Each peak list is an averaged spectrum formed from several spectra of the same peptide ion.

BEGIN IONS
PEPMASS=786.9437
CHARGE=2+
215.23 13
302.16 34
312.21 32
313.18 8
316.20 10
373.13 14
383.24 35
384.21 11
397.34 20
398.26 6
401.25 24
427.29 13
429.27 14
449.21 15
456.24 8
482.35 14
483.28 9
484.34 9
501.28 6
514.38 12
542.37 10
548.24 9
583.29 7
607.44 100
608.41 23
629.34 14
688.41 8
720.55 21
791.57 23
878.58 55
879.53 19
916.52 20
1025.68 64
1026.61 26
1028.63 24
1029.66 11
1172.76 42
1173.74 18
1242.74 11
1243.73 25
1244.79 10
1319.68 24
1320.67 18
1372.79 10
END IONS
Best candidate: VTEAFFSALPLML[Label:13C(6)]K - 99%
Modifications: a heavy SILAC label on L13
Elemental formula: C69[13C]6H119N15O19S
Monoisotopic mass: 1571.8729 Da
Protein: Protein YdgA (ydgA, P77804)
Protein positions: 338-351
Organism: Escherichia coli
Assignments: 302.16 [a3], 312.21 [b3-H2O], 383.24 [b4-H2O], 384.21 [b4-H2O isotope], 397.34 [y3], 398.26 [y3 isotope], 401.25 [b4], 548.24 [b5], 607.44 [y5], 608.41 [y5 isotope], 720.55 [y6], 791.57 [y7], 878.58 [y8], 879.53 [y8 isotope], 1025.68 [y9], 1026.61 [y9 isotope], 1172.76 [y10], 1173.74 [y10 isotope], 1243.73 [y11], 1244.79 [y11 isotope], 1372.79 [y12]

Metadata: The biological source of the sample is Escherichia coli. Method used for fragmentation: HCD. Fragment tolerance: 0.5 m/z.